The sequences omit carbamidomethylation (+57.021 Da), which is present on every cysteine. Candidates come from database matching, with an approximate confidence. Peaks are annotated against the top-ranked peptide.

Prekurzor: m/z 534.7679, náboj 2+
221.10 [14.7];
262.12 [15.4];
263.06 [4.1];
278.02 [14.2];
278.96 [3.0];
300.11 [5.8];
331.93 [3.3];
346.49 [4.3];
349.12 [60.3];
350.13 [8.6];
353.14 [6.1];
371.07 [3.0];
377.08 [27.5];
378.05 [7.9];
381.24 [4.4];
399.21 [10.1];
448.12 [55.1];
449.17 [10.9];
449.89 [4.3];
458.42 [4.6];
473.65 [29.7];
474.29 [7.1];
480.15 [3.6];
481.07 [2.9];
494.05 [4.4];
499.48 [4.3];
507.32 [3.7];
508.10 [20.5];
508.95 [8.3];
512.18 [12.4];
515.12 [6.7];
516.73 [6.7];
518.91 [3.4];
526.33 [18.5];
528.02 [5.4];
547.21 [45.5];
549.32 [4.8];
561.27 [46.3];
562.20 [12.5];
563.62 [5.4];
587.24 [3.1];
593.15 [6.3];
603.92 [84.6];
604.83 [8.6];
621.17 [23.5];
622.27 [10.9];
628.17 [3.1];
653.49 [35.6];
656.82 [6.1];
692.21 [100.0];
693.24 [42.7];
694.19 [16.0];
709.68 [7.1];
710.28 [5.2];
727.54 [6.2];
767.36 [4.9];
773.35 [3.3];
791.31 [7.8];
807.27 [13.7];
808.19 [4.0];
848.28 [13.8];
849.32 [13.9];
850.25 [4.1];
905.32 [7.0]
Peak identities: y2+ at 262.12, y3+ at 448.12, y4+ at 561.27, y5+ at 692.21, y6+ at 791.31, y7+ at 848.28, y8+ at 905.32, b2+ at 221.10, b3+ at 278.02, b4+ at 377.08, b5+ at 508.10, b6+ at 621.17, b7+ at 807.27, y6-H2O+ at 773.35, a5+ at 480.15, b4+ isotope at 378.05, y3+ isotope at 449.17, b5+ isotope at 508.95, y4+ isotope at 562.20, b6+ isotope at 622.27, y5+ isotope at 693.24, b7+ isotope at 808.19
Proposed peptide: YGGVMLWSR
Estimated probability: 99%
Chemical formula: C49H73N13O12S | Precursor mass error: -0.9 ppm | Bonds covered: 7 of 8 | Neutral mass: 1067.521 Da | Residues whose order the peaks leave open: S8-R9

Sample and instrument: Untargeted LC-MS runs of samples labelled Opuntia (prickly pear cactus), in two groups coded E and EndoR that were acquired on different occasions. Proteins were proteolysed with trypsin. Fragment ions were generated by CID. Expect fragment mass errors of up to 0.5 m/z.